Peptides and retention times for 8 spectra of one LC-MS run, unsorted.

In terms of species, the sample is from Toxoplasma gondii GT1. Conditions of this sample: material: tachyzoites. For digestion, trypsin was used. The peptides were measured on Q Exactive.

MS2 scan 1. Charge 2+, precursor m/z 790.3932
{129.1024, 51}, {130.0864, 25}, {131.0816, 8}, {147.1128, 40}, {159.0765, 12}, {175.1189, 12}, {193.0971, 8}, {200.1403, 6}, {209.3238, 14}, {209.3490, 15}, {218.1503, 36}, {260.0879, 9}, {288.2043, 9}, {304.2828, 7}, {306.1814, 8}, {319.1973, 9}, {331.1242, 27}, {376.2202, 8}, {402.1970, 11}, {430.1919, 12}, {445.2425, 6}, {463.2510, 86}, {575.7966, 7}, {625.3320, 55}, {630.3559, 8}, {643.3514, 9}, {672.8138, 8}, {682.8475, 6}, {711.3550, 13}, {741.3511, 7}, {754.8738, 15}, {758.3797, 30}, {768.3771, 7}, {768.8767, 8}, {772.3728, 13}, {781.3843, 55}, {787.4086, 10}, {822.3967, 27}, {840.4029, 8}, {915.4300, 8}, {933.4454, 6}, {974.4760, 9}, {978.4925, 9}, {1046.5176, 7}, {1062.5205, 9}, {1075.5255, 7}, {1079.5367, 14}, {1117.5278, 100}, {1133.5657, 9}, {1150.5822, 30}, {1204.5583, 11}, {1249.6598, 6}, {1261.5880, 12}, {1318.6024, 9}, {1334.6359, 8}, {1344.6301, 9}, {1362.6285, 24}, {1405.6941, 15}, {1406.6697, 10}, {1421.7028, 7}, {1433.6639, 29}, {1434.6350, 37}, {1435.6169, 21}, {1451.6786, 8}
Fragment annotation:
147.11 y1
218.15 y2
319.20 y3
376.22 y4
463.25 y5
822.40 y8
978.49 y9
1150.58 y11
575.80 y11²⁺
1249.66 y12
625.33 y12²⁺
682.85 y13²⁺
1421.70 y14
711.36 y14²⁺
754.87 y15²⁺
159.08 b2
331.12 b4
430.19 b5
758.38 b8
1117.53 b11
1204.56 b12
1261.59 b13
1362.63 b14
1433.66 b15
129.10 y1-H2O
130.09 y1-NH3
200.14 y2-H2O
445.24 y5-H2O
1062.52 y10-NH3
1133.57 y11-NH3
741.35 b8-NH3
1344.63 b14-H2O
672.81 b14-H2O²⁺
131.08 a2
402.20 a5
1334.64 a14
781.38 parent-H2O²⁺
260.09 SGD internal
Interpretation: ASGDVATRPFDSGTAK (confidence 0.99)
Elution time: 21.2 minutes

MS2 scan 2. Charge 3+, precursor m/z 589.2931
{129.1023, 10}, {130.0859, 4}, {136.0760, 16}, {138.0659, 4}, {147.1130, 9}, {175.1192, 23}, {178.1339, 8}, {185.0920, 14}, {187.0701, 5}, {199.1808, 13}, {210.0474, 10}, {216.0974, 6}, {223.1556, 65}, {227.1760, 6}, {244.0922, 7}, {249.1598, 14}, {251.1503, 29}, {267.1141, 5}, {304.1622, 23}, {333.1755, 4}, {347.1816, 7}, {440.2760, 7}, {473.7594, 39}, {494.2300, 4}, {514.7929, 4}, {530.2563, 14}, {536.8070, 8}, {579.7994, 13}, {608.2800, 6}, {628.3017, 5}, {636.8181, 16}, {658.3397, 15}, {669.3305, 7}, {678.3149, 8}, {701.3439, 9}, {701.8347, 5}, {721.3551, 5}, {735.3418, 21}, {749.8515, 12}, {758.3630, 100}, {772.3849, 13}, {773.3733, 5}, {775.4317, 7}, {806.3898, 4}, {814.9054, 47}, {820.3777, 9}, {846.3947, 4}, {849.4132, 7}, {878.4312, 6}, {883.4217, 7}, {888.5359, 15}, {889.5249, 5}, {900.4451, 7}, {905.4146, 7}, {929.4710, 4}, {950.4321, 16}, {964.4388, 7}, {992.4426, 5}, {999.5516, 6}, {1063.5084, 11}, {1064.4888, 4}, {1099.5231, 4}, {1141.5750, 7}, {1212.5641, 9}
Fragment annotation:
175.12 y1
304.16 y2
530.26 y4
473.76 y7²⁺
579.80 y9²⁺
636.82 y10²⁺
701.34 y11²⁺
758.36 y12²⁺
814.91 y13²⁺
251.15 b2
608.28 b5
669.33 y5-NH3
1141.58 y9-NH3
628.30 y10-NH3²⁺
749.85 y12-NH3²⁺
806.39 y13-NH3²⁺
347.18 b3-H2O
223.16 a2
216.10 NE-CO internal
244.09 NE internal
Interpretation: HINENPDFIRPEER (confidence 0.99)
Elution time: 23.8 minutes

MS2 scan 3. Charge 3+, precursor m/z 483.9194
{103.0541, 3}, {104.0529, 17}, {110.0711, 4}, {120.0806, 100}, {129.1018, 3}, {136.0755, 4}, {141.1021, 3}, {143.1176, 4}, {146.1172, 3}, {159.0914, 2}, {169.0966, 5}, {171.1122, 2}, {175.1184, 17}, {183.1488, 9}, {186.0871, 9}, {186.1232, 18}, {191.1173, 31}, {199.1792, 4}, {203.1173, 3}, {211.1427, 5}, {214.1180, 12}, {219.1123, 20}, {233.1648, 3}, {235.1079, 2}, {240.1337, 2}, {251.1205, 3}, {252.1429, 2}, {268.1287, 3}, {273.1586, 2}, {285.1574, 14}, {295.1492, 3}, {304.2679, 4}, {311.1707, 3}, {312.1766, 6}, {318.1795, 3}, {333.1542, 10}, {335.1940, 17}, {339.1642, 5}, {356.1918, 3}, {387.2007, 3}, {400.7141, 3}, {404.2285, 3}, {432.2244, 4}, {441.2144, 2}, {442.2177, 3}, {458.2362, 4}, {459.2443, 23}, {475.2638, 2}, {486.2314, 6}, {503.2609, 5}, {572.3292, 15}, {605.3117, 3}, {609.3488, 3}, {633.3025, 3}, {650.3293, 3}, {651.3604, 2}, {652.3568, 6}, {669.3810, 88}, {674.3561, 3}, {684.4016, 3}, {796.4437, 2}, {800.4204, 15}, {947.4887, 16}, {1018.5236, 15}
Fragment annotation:
175.12 y1
312.18 y2
459.24 y3
572.33 y4
669.38 y5
335.19 y5²⁺
800.42 y6
400.71 y6²⁺
947.49 y7
1018.52 y8
219.11 b2
333.15 b3
432.22 b4
503.26 b5
650.33 b6
295.15 y2-NH3
442.22 y3-NH3
652.36 y5-NH3
486.23 b5-NH3
633.30 b6-NH3
191.12 a2
404.23 a4
475.26 a5
143.12 VA-CO internal
171.11 VA internal
183.15 PL-CO internal
186.09 AN internal
186.12 NV-CO internal
211.14 PL internal
214.12 NV internal
285.16 ANV internal
318.18 VAF internal
356.19 ANVA internal
104.05 imm M
110.07 imm H
120.08 imm F
Interpretation: FANVAFMPLFHR (confidence 0.99)
Elution time: 42.7 minutes

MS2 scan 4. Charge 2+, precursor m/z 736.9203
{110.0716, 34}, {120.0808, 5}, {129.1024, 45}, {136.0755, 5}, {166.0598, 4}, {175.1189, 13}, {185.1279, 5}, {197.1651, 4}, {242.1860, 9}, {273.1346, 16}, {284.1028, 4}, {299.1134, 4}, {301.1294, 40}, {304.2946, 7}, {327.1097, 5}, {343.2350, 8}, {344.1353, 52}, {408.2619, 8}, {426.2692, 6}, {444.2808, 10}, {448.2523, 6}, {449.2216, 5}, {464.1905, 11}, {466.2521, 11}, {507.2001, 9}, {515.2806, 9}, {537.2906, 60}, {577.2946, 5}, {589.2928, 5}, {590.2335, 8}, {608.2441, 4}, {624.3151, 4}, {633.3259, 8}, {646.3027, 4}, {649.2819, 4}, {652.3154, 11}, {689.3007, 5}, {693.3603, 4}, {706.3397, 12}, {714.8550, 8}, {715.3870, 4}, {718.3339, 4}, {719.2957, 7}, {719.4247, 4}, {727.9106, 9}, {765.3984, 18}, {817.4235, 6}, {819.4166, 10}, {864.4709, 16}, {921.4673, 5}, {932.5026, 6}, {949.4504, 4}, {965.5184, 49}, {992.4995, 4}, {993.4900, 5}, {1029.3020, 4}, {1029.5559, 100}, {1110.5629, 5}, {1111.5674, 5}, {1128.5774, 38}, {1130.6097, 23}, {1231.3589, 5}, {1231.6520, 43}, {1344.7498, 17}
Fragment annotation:
175.12 y1
448.25 y4
577.29 y5
706.34 y6
819.42 y7
932.50 y8
1029.56 y9
515.28 y9²⁺
1130.61 y10
1231.65 y11
1344.75 y12
242.19 b2
343.24 b3
444.28 b4
689.30 y6-NH3
426.27 b4-H2O
727.91 parent-H2O²⁺
Interpretation: KLTTPLIEESSVR (confidence 0.99)
Elution time: 28.2 minutes

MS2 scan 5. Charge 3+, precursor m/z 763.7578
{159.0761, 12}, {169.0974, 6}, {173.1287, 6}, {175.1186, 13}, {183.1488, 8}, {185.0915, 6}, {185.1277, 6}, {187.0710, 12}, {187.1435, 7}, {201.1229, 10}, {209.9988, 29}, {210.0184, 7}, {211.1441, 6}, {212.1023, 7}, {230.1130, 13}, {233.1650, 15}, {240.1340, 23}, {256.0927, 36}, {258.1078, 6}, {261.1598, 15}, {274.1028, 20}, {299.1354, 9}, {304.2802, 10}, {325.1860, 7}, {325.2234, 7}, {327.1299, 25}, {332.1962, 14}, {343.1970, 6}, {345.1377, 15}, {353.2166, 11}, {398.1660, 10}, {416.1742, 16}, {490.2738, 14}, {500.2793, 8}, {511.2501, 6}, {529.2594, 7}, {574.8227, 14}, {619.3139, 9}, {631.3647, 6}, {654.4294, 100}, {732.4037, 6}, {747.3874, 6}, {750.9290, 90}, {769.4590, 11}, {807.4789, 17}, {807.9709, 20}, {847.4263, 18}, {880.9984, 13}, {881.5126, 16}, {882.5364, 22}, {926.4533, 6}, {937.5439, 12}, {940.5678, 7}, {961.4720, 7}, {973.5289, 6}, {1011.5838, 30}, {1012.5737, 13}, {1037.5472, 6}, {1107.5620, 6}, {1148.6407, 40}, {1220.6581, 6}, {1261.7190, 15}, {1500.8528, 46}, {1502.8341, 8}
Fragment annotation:
175.12 y1
654.43 y6
769.46 y7
882.54 y8
1011.58 y9
1148.64 y10
574.82 y10²⁺
1261.72 y11
631.36 y11²⁺
1500.85 y14
750.93 y14²⁺
807.48 y15²⁺
881.00 y16²⁺
937.54 y17²⁺
187.07 b2
274.10 b3
345.14 b4
416.17 b5
529.26 b6
256.09 b3-H2O
327.13 b4-H2O
398.17 b5-H2O
511.25 b6-H2O
159.08 a2
169.10 PA internal
183.15 IP-CO internal
185.13 AL internal
211.14 IP internal
212.10 SAA-H2O internal
230.11 SAA internal
233.17 LF-CO internal
240.13 PAA internal
261.16 LF internal
332.20 ALF internal
343.20 SAAL internal
353.22 IPAA internal
490.27 PAALH internal
619.31 PAALHE internal
Interpretation: ADSAALFIPAALHEIDPVGLLR (confidence 0.99)
Elution time: 56.9 minutes

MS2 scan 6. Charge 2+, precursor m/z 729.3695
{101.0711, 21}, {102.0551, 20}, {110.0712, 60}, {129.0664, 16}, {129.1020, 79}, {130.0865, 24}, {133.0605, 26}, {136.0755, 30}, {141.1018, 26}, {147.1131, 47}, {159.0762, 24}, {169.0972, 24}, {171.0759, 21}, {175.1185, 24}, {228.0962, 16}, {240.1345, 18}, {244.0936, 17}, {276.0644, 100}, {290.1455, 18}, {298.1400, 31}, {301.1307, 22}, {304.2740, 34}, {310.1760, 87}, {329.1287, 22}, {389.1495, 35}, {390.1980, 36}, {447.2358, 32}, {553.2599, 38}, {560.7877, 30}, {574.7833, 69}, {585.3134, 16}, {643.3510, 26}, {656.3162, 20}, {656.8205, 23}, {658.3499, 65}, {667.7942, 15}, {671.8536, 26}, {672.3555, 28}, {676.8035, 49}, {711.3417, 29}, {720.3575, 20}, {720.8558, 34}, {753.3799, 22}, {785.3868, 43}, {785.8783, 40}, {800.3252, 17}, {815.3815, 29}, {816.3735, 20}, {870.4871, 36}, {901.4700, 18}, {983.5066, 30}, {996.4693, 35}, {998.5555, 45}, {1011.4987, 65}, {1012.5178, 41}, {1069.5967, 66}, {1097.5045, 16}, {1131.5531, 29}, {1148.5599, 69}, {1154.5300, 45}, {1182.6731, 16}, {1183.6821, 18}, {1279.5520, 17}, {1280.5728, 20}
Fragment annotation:
147.11 y1
310.18 y2
447.24 y3
643.35 y5
870.49 y7
998.56 y8
1069.60 y9
1182.67 y10
671.85 y11²⁺
276.06 b2
389.15 b3
815.38 b7
1011.50 b9
1148.56 b10
574.78 b10²⁺
656.32 b11²⁺
129.10 y1-H2O
130.09 y1-NH3
1131.55 b10-NH3
983.51 a9
720.36 parent-H2O²⁺
720.86 parent-NH3²⁺
301.13 HY internal
101.07 imm Q
110.07 imm H
136.08 imm Y
656.82 b11²⁺ iso1
672.36 y11²⁺ iso1
1183.68 y10 iso1
Interpretation: DC(cam)IAQARPVHYK (confidence 0.99)
Elution time: 18.5 minutes

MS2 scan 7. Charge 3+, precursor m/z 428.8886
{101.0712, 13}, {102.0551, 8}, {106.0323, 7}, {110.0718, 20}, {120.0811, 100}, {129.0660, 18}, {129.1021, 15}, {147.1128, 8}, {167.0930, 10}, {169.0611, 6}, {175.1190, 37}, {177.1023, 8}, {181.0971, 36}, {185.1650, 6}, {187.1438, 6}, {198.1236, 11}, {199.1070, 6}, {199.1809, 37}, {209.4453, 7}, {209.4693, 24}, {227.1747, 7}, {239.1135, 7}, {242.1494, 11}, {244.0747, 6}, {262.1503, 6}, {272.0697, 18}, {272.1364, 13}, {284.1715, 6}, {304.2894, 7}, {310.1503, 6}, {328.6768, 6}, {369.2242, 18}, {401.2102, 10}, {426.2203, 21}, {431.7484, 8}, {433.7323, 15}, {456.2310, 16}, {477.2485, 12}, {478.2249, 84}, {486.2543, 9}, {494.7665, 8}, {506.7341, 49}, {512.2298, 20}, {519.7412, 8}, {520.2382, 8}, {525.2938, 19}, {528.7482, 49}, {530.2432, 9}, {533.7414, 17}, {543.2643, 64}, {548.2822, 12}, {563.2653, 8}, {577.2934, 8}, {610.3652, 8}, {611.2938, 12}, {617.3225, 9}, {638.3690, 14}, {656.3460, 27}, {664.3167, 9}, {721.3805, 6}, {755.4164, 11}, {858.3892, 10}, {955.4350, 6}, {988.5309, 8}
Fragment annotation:
175.12 y1
262.15 y2
456.23 y4
543.26 y5
272.14 y5²⁺
656.35 y6
328.68 y6²⁺
755.42 y7
530.24 b4
433.73 y8-NH3²⁺
272.07 b2-NH3
512.23 b4-H2O
611.29 b5-H2O
101.07 a1
110.07 imm H
Interpretation: QC(cam)IQVLSGHSR (confidence 0.99)
Elution time: 20.0 minutes

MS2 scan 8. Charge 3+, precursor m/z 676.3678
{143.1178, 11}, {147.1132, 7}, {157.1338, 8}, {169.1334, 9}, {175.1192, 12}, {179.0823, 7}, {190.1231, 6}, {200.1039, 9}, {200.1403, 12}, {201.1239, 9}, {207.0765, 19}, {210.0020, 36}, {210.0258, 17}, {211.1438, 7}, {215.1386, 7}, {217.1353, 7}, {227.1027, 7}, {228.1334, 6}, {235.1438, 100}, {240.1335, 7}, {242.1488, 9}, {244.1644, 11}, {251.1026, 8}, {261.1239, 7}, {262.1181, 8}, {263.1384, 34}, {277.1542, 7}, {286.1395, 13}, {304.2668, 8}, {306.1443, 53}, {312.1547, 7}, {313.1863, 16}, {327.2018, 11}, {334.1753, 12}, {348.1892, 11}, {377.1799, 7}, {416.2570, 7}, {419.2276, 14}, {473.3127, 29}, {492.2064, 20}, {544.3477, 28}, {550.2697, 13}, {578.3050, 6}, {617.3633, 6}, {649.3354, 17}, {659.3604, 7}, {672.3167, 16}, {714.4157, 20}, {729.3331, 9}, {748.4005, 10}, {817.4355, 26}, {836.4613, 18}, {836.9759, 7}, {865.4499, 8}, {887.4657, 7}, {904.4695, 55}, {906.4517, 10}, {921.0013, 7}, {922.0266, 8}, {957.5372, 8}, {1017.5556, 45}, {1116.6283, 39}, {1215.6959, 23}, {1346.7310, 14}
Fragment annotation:
147.11 y1
473.31 y4
544.35 y5
659.36 y6
817.44 y8
904.47 y9
1017.56 y10
1116.63 y11
1215.70 y12
1346.73 y13
263.14 b2
334.18 b3
550.27 b5-H2O
235.14 a2
201.12 LS internal
242.15 VAA internal
277.15 YL internal
306.14 AAY internal
327.20 PTK internal
348.19 AYL internal
419.23 AAYL internal
Interpretation: YVAAYLMVVLSGTDAPTKK (confidence 0.99)
Elution time: 45.0 minutes